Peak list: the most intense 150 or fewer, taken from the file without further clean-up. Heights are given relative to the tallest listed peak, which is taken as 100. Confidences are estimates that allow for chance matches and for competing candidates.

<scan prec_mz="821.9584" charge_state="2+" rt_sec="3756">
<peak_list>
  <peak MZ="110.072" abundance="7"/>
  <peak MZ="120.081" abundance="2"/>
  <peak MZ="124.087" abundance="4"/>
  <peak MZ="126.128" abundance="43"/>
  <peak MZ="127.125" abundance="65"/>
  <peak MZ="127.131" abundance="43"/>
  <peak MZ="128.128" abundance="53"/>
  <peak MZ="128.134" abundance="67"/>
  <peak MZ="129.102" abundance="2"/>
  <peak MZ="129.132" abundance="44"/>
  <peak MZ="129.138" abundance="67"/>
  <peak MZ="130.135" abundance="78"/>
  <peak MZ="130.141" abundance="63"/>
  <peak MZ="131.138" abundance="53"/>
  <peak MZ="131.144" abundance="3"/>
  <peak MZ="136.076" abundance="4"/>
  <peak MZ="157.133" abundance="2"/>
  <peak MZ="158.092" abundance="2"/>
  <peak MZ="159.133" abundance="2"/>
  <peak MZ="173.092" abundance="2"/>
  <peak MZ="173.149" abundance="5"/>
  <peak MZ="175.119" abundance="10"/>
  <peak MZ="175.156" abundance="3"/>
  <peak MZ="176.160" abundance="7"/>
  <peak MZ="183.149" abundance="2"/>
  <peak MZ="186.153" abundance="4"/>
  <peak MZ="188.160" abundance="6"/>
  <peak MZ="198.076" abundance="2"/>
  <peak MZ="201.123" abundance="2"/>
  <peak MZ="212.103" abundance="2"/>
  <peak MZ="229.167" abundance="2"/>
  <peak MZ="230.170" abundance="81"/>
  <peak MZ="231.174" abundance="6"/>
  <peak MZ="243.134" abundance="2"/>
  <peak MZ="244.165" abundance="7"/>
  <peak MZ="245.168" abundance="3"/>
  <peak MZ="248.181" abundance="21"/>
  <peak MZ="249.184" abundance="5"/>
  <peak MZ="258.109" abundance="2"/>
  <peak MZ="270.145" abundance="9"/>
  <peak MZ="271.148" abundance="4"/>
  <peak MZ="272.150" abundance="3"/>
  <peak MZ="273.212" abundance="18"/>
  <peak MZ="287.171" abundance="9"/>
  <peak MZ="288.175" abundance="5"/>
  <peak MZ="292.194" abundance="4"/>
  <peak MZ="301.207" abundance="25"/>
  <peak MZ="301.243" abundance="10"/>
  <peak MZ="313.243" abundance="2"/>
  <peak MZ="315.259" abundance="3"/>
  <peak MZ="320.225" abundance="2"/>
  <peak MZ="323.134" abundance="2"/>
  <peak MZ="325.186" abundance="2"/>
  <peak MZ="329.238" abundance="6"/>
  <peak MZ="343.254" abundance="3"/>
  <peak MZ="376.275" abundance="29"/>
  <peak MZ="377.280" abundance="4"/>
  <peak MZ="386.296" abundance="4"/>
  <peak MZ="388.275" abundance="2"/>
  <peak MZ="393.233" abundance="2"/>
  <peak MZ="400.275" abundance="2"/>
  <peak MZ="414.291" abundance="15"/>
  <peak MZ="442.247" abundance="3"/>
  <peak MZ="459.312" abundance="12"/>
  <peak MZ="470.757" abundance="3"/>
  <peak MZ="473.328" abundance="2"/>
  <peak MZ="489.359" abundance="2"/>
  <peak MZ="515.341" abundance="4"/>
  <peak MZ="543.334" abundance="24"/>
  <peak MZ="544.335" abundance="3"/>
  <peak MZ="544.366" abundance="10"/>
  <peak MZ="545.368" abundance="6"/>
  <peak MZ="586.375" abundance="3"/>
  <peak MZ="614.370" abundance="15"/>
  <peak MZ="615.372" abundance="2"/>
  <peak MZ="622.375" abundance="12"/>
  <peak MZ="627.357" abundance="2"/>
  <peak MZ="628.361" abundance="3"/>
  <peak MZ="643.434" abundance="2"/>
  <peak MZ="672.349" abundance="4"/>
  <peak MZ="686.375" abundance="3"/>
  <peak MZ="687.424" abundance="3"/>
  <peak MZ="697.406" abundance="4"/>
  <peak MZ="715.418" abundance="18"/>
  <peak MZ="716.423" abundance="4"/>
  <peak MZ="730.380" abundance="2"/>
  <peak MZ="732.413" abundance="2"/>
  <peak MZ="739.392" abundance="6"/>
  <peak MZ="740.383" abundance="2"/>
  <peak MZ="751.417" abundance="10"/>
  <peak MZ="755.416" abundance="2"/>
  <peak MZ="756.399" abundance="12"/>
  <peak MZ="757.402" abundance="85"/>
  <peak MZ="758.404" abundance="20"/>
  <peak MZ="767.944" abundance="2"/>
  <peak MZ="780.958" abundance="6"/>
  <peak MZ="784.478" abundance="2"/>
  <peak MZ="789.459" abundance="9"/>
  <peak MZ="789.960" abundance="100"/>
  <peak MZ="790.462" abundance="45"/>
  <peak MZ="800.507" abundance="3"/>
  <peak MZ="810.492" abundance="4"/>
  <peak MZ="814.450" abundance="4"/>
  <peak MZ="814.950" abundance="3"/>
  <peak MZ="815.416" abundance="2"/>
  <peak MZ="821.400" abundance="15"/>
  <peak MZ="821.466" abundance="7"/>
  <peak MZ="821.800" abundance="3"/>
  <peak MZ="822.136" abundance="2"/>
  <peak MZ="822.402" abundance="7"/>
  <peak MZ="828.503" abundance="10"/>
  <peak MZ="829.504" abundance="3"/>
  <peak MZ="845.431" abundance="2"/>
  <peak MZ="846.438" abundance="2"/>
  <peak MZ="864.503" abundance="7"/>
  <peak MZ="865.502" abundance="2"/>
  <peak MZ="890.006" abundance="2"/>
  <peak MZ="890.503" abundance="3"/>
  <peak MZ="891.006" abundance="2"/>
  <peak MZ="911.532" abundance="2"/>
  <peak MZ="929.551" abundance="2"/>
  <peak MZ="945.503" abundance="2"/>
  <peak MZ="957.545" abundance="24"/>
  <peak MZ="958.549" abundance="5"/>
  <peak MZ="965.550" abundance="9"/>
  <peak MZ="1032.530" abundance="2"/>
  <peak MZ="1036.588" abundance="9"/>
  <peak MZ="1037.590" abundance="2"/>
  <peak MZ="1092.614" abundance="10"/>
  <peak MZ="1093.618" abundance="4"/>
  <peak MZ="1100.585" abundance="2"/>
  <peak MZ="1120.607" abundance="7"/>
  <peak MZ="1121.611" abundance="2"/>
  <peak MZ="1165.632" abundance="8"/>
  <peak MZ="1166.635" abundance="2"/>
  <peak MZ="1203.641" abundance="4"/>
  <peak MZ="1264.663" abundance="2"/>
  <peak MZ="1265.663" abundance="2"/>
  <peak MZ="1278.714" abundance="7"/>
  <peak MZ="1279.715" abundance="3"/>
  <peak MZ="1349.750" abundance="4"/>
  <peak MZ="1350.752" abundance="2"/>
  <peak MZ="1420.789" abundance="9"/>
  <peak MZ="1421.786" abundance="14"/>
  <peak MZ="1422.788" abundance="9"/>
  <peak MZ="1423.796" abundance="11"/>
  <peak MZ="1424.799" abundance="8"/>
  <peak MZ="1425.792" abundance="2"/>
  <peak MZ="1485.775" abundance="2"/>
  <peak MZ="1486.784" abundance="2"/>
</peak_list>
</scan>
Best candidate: [TMT6plex]-ALEATIEYM[Oxidation]K[TMT6plex] [almost certain, 99%]
Molecular formula: C68[13C]8H125N13[15N]2O22S
Calculated mass: 1641.9053 Da
Precursor error: -1.9 ppm
Explained intensity: 70%
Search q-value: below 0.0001
Order taken from the database: none
Ions assigned:
  126.128 reporter ion
  127.125 reporter ion
  127.131 reporter ion
  128.128 reporter ion
  128.134 reporter ion
  129.132 reporter ion
  129.138 reporter ion
  130.135 reporter ion
  130.141 reporter ion
  131.138 reporter ion
  131.144 reporter ion
  136.076 Y immonium
  230.170 tag ion
  231.174 tag ion 13C
  273.212 a1
  301.207 b1
  376.275 y1
  377.280 y1 13C
  386.296 a2
  414.291 b2
  459.312 y2-CH4SO
  515.341 a3
  543.334 b3
  544.335 b3 13C
  586.375 a4
  614.370 b4
  615.372 b4 13C
  622.375 y3-CH4SO
  686.375 y3
  687.424 a5
  697.406 b5-H2O
  715.418 b5
  716.423 b5 13C
  751.417 y4-CH4SO
  789.960 precursor-CH4SO^2
  790.462 precursor-CH4SO^2 13C
  800.507 a6
  810.492 b6-H2O
  815.416 y4
  828.503 b6
  829.504 b6 13C
  864.503 y5-CH4SO
  865.502 y5-CH4SO 13C
  929.551 a7
  957.545 b7
  958.549 b7 13C
  965.550 y6-CH4SO
  1036.588 y7-CH4SO
  1037.590 y7-CH4SO 13C
  1092.614 a8
  1093.618 a8 13C
  1100.585 y7
  1120.607 b8
  1121.611 b8 13C
  1165.632 y8-CH4SO
  1166.635 y8-CH4SO 13C
  1203.641 b9-CH4SO
  1278.714 y9-CH4SO
  1279.715 y9-CH4SO 13C

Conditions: The sample was obtained from Equus caballus. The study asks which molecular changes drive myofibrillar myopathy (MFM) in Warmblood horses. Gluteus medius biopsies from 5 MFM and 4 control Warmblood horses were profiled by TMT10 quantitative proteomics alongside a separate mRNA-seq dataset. Recorded for this sample: strain: Warmblood; material: gluteus medius muscle; mixed groups: myofibrillar myopathy and control horses in one TMT10 set; extract: RIPA buffer protein extract, tryptic peptides. Enzymatic digestion was performed using trypsin. Run on Q Exactive HF.